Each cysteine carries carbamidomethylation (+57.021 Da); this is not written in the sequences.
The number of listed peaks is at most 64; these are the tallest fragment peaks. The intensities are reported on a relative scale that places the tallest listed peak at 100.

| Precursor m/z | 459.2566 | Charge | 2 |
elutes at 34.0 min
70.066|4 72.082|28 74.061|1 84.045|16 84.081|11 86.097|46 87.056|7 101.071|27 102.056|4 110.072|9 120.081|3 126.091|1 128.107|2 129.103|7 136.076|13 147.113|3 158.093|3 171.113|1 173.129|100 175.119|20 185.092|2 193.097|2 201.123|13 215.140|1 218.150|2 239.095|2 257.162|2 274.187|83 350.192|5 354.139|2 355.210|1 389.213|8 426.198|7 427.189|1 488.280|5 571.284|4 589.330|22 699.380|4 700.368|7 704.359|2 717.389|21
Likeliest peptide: SLQTVDVR
Certainty: very high, 99%
Other possibilities: none close
Modified residues: none | Elemental formula: C38H68N12O14 | Error: +0.9 ppm | Matched intensity: 82% | Cleavages seen: 6 of 7
Marked peaks: 173.129: a2; 274.187: y2; 86.097: L/I immonium; 72.082: V immonium; 101.071: Q immonium; 589.330: y5; 717.389: y6; 175.119: y1; 84.045: Q-NH3 immonium; 201.123: b2; 389.213: y3; 700.368: y6-NH3; 350.192: y6-H2O 2+; 488.280: y4; 699.380: y6-H2O; 158.093: y1-NH3; 257.162: y2-NH3; 74.061: T immonium

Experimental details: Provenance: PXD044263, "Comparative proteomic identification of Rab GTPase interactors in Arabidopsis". The sample was prepared from Arabidopsis thaliana. The sample was digested using trypsin. MS used: Q Exactive.